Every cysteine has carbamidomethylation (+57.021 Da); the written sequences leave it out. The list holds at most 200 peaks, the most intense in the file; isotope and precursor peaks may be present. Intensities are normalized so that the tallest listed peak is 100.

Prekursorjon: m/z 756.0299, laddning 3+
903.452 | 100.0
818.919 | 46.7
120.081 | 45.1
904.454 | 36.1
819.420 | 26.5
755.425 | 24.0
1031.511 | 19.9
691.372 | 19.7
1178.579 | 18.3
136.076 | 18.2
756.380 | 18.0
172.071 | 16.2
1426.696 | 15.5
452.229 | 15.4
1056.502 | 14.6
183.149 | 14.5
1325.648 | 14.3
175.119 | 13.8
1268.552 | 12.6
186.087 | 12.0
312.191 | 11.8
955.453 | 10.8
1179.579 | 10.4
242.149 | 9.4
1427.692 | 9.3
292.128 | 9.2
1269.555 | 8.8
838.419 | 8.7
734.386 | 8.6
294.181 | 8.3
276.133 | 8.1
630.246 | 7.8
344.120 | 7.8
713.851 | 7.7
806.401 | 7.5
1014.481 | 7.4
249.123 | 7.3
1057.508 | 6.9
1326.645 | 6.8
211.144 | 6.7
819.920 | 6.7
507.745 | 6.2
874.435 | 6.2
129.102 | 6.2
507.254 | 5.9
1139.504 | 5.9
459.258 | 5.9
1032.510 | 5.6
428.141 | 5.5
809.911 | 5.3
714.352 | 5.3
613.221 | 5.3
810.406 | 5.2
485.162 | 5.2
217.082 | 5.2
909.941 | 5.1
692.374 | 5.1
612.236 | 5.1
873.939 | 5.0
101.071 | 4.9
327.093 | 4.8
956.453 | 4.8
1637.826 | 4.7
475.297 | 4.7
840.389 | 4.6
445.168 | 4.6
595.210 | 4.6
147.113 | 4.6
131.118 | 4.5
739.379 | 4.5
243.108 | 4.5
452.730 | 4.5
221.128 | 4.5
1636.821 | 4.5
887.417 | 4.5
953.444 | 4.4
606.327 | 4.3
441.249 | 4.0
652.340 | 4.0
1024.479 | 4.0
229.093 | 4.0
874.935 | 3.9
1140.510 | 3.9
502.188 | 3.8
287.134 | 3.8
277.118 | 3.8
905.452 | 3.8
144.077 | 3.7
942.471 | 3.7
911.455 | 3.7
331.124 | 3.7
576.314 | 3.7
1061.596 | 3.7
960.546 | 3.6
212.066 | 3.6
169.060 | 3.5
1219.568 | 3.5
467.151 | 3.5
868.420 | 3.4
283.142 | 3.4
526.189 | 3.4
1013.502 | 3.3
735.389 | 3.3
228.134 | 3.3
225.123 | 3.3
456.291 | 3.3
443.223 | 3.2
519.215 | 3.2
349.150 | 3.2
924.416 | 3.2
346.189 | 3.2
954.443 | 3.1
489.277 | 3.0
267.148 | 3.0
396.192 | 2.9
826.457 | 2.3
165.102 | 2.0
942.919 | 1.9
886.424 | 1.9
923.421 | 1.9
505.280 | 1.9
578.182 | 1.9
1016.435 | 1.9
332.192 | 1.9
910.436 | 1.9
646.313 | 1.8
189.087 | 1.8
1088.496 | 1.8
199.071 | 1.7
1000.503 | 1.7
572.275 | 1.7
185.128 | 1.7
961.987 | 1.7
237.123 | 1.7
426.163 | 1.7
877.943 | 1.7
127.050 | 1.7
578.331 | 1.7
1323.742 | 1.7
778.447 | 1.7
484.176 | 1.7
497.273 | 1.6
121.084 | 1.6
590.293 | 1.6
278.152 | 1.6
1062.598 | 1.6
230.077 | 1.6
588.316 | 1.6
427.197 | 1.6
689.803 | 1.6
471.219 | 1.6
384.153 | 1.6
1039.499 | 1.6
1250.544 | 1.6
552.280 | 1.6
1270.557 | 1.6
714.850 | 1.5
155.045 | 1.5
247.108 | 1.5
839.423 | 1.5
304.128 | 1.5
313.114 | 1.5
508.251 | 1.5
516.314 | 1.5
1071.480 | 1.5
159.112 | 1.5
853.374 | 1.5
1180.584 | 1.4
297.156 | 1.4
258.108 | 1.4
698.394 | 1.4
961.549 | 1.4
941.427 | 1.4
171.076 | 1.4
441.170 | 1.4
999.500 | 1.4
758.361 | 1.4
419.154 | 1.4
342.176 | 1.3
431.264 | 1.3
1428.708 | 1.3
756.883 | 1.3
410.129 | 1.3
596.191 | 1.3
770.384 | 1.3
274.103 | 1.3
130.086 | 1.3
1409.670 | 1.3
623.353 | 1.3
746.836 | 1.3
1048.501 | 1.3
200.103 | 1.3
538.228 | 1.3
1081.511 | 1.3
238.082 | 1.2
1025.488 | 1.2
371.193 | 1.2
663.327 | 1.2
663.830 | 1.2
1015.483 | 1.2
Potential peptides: {"NGGDTGQPITFFQPDSETAKR": "99%"}
Molecular formula: C97H148N28O35
Precursor error: +0.7 ppm
Backbone bonds with an ion: 15 of 20
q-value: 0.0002
Residues the ladder does not order: N1-G2, P8-I9, S16-E17, T18-K20
Peaks accounted for:
- y1, 175.12
- y4, 475.30
- y6, 691.37
- y6++, 346.19
- y7, 806.40
- y8, 903.45
- y8++, 452.23
- y9, 1031.51
- y10, 1178.58
- y11, 1325.65
- y11++, 663.33
- y12, 1426.70
- y12++, 713.85
- y14, 1636.82
- y14++, 818.92
- y16++, 911.46
- y17++, 961.99
- b2, 172.07
- b3, 229.09
- b4, 344.12
- b5, 445.17
- b6, 502.19
- b7, 630.25
- b9, 840.39
- b10, 941.43
- b11, 1088.50
- y8-NH3, 886.42
- y8-H2O++, 443.22
- y9-H2O, 1013.50
- y9-NH3, 1014.48
- y9-H2O++, 507.25
- y9-NH3++, 507.75
- y12-NH3, 1409.67
- y14-H2O++, 809.91
- y15-H2O++, 873.94
- y15-NH3++, 874.44
- y19-NH3++, 1039.50
- b2-NH3, 155.05
- b3-NH3, 212.07
- b4-NH3, 327.09
- b5-NH3, 428.14
- b6-H2O, 484.18
- b6-NH3, 485.16
- b7-H2O, 612.24
- b7-NH3, 613.22
- b10-H2O, 923.42
- b11-NH3, 1071.48
- a2, 144.08
- internal PI-CO, 183.15
- internal GQ, 186.09
- internal DT-CO, 189.09
- internal DT-H2O, 199.07
- internal PI, 211.14
- internal DT, 217.08
- internal TF-CO, 221.13
- internal GGD, 230.08
- internal TF, 249.12
- internal GDT, 274.10
- internal FQ, 276.13
- internal GQP, 283.14
- internal TGQ, 287.13
- internal PIT-H2O, 294.18
- internal PIT, 312.19
- internal GGDT, 331.12
- internal TFF, 396.19
- internal PITF, 459.26
- internal PITFF, 606.33
- internal PITFFQ, 734.39
- Q immonium, 101.07
- F immonium, 120.08
- F immonium iso1, 121.08
- y8++ iso1, 452.73
- y9-NH3++ iso1, 508.25
- y11++ iso1, 663.83
- y6 iso1, 692.37
- y12++ iso1, 714.35
- y12++ iso2, 714.85
- internal PITFFQ iso1, 735.39
- y14-H2O++ iso1, 810.41
- y14++ iso1, 819.42
- y14++ iso2, 819.92
- y15-NH3++ iso1, 874.94
- y8 iso1, 904.45
- y8 iso2, 905.45
- y9-NH3 iso1, 1015.48
- y9 iso1, 1032.51
- y10 iso1, 1179.58
- y10 iso2, 1180.58
- y11 iso1, 1326.65
- y12 iso1, 1427.69
- y14 iso1, 1637.83

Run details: The proteins were cleaved with trypsin.